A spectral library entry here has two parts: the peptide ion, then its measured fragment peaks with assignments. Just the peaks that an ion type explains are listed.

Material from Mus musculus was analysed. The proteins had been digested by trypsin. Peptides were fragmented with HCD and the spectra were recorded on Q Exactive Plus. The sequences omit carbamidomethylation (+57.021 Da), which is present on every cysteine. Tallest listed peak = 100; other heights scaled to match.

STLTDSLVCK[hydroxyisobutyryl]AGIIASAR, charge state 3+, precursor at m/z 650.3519
    133.043   12 [immonium C(cam)]
    161.092   11 [a2+]
    171.076   8 [b2-H2O+]
    175.119   19 [y1+]
    189.087   16 [b2+]
    284.160   29 [b3-H2O+]
    286.103   8 [int TDS-H2O]
    304.114   8 [int TDS]
    333.188   19 [y3+]
    375.171   8 [int CK[hydroxyisobutyryl]]
    404.226   40 [y4+]
    446.208   8 [int CK[hydroxyisobutyryl]A]
    517.311   62 [y5+]
    630.390   12 [y6+]
    687.418   100 [y7+]
    700.360   7 [b7-H2O+]
    758.456   67 [y8+]
    972.584   15 [y9+]
    1132.628   26 [y10+]
Posterior probability: 90%

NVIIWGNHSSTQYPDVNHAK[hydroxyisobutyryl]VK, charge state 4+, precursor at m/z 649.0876
    110.072   12 [immonium H]
    129.103   7 [y1-H2O+]
    130.087   6 [y1-NH3+]
    136.076   39 [immonium Y]
    147.113   11 [y1+]
    159.092   12 [immonium W]
    186.124   100 [a2+]
    213.088   9 [int PD]
    214.119   39 [b2+]
    246.182   8 [y2+]
    327.204   13 [b3+]
    441.267   6 [y7++]
    460.316   7 [y3+]
    531.353   9 [y4+]
    547.306   22 [y9++]
    634.298   7 [int PDVNHA]
    668.413   9 [y5+]
    782.461   9 [y6+]
    881.534   8 [y7+]
    996.543   11 [y8+]
    1076.586   6 [y9-NH3+]
    1093.604   40 [y9+]
    1256.673   6 [y10+]
Posterior probability: 90%

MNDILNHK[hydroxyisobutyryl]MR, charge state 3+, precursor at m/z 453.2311
    104.053   94 [immonium M]
    110.072   63 [immonium H]
    175.119   42 [y1+]
    201.124   43 [int DI-CO]
    202.084   18 [int ND-CO]
    229.065   10 [b2-NH3+]
    229.119   13 [int DI]
    230.078   61 [int ND]
    252.110   14 [int NH]
    306.160   39 [y2+]
    329.180   35 [y4++]
    343.162   29 [int NDI]
    352.197   9 [int HK[hydroxyisobutyryl]]
    377.688   13 [y5-NH3++]
    386.201   21 [y5++]
    434.230   16 [y6-NH3++]
    442.744   18 [y6++]
    466.242   10 [int NHK[hydroxyisobutyryl]]
    503.267   9 [y3-NH3+]
    520.293   58 [y3+]
    640.328   10 [y4-NH3+]
    657.353   65 [y4+]
    754.371   23 [y5-NH3+]
    771.396   100 [y5+]
    867.455   18 [y6-NH3+]
    884.481   76 [y6+]
    997.571   12 [y7+]
Posterior probability: 90%

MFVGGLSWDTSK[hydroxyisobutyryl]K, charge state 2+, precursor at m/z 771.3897
    104.053   13 [immonium M]
    120.081   29 [immonium F]
    129.102   9 [y1-H2O+]
    147.113   9 [y1+]
    159.092   7 [immonium W]
    228.135   6 [int GGL]
    251.122   100 [a2+]
    274.121   6 [int SW]
    279.116   48 [b2+]
    361.245   13 [y2+]
    448.278   12 [y3+]
    549.326   19 [y4+]
    664.355   9 [y5+]
    850.437   15 [y6+]
    937.467   22 [y7+]
    1050.550   11 [y8+]
    1107.575   9 [y9+]
    1146.571   5 [y10-H2O+]
    1164.595   32 [y10+]
    1263.669   14 [y11+]
Posterior probability: 90%